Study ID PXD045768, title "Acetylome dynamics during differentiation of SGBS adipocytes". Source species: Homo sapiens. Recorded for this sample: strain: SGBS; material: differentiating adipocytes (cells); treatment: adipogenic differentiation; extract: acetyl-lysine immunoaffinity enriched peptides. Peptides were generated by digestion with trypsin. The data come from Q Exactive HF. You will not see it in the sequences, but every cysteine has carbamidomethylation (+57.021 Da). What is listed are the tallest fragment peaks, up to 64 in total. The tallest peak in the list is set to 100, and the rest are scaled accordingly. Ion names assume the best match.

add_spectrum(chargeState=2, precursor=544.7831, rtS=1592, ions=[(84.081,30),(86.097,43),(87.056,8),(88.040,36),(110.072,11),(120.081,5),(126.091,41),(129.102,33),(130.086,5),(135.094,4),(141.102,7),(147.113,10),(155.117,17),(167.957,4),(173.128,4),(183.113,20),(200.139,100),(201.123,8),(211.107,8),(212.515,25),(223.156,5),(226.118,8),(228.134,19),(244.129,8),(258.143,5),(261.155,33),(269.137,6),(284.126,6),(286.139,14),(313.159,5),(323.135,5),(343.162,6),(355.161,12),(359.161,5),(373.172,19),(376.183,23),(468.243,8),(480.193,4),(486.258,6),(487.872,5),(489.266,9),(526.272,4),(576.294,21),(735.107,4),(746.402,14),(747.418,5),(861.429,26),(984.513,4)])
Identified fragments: 84.08 immonium K-17, 86.10 immonium L/I, 87.06 a_1, 88.04 immonium D, 126.09 immonium K(ac)-17, 129.10 y_1-18, 130.09 y_1-17, 147.11 y_1, 173.13 internal SI-28, 183.11 internal SI-18, 200.14 a_2, 201.12 internal SI, 211.11 b_2-17, 228.13 b_2, 244.13 y_2-17, 258.14 internal K[Acetyl]S, 261.16 y_2, 286.14 internal DK[Acetyl], 343.16 b_3, 355.16 internal DK[Acetyl]S-18, 373.17 internal DK[Acetyl]S, 376.18 y_3, 486.26 internal LDK[Acetyl]S, 489.27 y_4, 576.29 y_5, 746.40 y_6, 861.43 y_7
Sequence: NLDK[Acetyl]SIDNK (confidence 99%)
Modifications: acetylation on K4; Elemental formula: C45H77N13O18; Mass error: +0.6 ppm; Explained intensity: 79%; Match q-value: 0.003; Residues the ladder does not order: N1-L2